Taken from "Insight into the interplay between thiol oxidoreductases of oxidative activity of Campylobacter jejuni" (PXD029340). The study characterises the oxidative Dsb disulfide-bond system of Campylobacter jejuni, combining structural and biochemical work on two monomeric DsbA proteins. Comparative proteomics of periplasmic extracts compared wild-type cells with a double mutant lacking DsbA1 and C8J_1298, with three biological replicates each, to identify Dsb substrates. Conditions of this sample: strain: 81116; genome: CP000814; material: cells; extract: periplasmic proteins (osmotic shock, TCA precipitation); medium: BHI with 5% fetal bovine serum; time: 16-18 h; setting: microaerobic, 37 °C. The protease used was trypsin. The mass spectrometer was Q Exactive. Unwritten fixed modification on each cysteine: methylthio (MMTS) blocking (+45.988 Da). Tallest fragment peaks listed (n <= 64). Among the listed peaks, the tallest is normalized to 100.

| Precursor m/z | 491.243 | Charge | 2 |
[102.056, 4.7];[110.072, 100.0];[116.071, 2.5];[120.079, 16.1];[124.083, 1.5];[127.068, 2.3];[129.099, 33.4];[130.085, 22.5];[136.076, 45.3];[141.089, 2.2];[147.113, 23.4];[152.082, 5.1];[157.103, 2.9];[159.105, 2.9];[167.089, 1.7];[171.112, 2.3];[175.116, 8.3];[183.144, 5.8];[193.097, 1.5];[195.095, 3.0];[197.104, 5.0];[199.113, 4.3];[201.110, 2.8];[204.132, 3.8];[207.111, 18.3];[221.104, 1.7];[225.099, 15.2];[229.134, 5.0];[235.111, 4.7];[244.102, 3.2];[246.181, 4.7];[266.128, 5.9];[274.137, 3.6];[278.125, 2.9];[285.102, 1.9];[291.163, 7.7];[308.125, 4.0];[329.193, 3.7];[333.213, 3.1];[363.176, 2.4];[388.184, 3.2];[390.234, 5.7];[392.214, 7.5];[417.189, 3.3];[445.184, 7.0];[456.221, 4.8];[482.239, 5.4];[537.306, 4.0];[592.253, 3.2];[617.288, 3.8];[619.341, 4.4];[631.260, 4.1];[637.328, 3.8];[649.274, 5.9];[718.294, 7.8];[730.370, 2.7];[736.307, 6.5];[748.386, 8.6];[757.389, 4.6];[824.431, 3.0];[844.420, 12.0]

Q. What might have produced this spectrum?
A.
  HSGYFGSVK, probability 99%

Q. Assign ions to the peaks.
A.
110.07: Imm-H
120.08: Imm-F
130.09: y1-NH3
136.08: Imm-Y
147.11: y1
197.10: a2
225.10: b2
246.18: y2
308.13: internal SGY
333.21: y3
390.23: y4
417.19: a4
445.18: b4
482.24: precursor-H2O²⁺
537.31: y5
592.25: b5
631.26: b6-H2O
649.27: b6
718.29: b7-H2O
736.31: b7
757.39: y7
844.42: y8